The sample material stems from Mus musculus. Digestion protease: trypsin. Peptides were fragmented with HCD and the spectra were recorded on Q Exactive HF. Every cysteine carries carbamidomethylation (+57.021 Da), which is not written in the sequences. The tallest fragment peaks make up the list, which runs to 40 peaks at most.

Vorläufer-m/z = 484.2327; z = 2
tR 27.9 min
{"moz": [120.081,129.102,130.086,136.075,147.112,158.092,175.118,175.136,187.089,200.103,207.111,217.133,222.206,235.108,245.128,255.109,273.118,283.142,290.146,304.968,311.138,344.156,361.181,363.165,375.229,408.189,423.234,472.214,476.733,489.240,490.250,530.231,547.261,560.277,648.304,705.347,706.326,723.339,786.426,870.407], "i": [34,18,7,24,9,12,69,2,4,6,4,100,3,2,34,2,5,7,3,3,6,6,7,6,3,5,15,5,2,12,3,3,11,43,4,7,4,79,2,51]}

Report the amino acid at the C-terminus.
R, arginine.

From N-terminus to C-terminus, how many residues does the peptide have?
Length: 8 residues.

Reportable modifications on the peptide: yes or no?
None to report.

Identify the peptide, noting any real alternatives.
PFYAQADR, probability 99%

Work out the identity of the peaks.
120.081 imm F, 136.075 imm Y, 158.092 y1-NH3, 175.118 y1, 200.103 int AQ, 207.111 int YA-CO, 217.133 a2, 235.108 int YA, 245.128 b2, 273.118 y2-NH3, 283.142 int FY-CO, 290.146 y2, 311.138 int FY, 344.156 y3-NH3, 361.181 y3, 363.165 int YAQ, 408.189 b3, 472.214 y4-NH3, 489.240 y4, 560.277 y5, 723.339 y6, 870.407 y7

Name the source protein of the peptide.
Terminal uridylyltransferase 4 (Tut4, B2RX14), residues 1617 to 1624.

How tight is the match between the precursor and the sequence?
theoretical_mz=484.2352; error=-5.2 ppm.

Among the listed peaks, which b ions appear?
b2 and b3.

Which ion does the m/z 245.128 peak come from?
Identity of m/z 245.128: b2 - the first 2 residues (PF), charge 1+.